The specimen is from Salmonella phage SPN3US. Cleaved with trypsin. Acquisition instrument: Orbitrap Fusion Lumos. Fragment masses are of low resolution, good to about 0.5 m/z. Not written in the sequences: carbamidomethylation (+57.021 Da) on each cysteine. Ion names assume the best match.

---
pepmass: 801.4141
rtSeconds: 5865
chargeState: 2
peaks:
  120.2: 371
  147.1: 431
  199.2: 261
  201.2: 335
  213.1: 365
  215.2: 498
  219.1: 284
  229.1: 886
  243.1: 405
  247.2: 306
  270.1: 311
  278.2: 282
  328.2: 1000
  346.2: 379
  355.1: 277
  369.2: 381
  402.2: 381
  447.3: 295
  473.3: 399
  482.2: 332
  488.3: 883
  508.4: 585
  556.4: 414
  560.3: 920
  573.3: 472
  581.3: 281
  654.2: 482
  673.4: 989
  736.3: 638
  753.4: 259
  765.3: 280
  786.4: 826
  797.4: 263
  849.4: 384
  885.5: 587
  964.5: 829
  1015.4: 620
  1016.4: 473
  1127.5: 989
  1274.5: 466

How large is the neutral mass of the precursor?
Mass (neutral) 1600.814 Da, computed as (m/z − 1.00728) × 2.

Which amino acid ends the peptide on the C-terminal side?
Lysine, symbol K.

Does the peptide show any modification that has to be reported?
The answer is no.

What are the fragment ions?
328.2  b3
1127.5  y9
229.1  b2
964.5  y8
736.3  y6
573.3  y5
1274.5  y10
147.1  y1
849.4  y7
369.2  y6++
346.2  y3
120.2  imm(F)
201.2  a2
447.3  a4
753.4  b6

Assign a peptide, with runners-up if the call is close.
LDVFYDLYNLAQK - confident

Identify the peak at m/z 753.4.
At m/z 753.4: b6, corresponding to the first 6 residues (LDVFYD), charge 1+.

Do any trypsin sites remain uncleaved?
No missed cleavages.